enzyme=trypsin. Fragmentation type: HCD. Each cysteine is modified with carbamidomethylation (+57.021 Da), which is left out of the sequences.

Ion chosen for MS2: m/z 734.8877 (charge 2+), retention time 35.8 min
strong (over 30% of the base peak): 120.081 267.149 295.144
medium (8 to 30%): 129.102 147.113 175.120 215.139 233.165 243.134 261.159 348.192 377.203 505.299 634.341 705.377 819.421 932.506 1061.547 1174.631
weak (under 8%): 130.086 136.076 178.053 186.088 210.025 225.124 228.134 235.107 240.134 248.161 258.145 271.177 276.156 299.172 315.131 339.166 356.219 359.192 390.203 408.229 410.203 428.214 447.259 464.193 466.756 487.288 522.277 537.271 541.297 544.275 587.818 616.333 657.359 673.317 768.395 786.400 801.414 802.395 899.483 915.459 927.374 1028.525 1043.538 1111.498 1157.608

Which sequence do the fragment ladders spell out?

The neutral mass is 1467.761 Da for the 2+ precursor at m/z 734.8877.

Beginning at water plus a proton (19.018), read the y ions from the C-terminus:
y1 147.113: +128.095 = K
y2 276.156: +129.043 = E
y3 377.203: +101.047 = T
y4 505.299: +128.096 = K
y5 634.341: +129.042 = E
y6 705.377: +71.036 = A
y7 819.421: +114.044 = N
y8 932.506: +113.085 = L/I
y9 1061.547: +129.041 = E
y10 1174.631: +113.084 = L/I
MH+ minus the last y ion: 294.14 = possibly F + F

Reading from the N-terminal end, the b series starts at a proton (1.007):
b2 295.144: +294.137 = possibly F + F
b3 408.229: +113.085 = L/I
b4 537.271: +129.042 = E

Result: [294.137 Da]LELNAEKTEK, incomplete where a mass is shown. Leu and Ile weigh the same, so both are written L.

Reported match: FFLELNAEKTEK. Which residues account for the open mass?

- FF: calculated 294.137, observed 294.137
Peptide mass: 1467.761 Da (calculated).

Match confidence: 99%
Explained peaks: {"imm(F)": 120.081, "y1-H2O": 129.102, "y1-NH3": 130.086, "y1": 147.113, "internal-NA": 186.088, "internal-LE-CO": 215.139, "internal-LE-H2O": 225.124, "internal-LN": 228.134, "internal-FL-CO": 233.165, "internal-LE": 243.134, "y2-H2O": 258.145, "internal-FL": 261.159, "a2": 267.149, "y2": 276.156, "b2": 295.144, "internal-LNA": 299.172, "internal-NAE": 315.131, "internal-LEL": 356.219, "y3-H2O": 359.192, "y3": 377.203, "internal-FLE": 390.203, "b3": 408.229, "internal-ELNA": 428.214, "y8++": 466.756, "y4-H2O": 487.288, "y4": 505.299, "y9-H2O++": 522.277, "b4": 537.271, "y10++": 587.818, "y5-H2O": 616.333, "y5": 634.341, "y6": 705.377, "y7-H2O": 801.414, "y7-NH3": 802.395, "y7": 819.421, "y8": 932.506, "y9-H2O": 1043.538, "y9": 1061.547, "y10-NH3": 1157.608, "y10": 1174.631}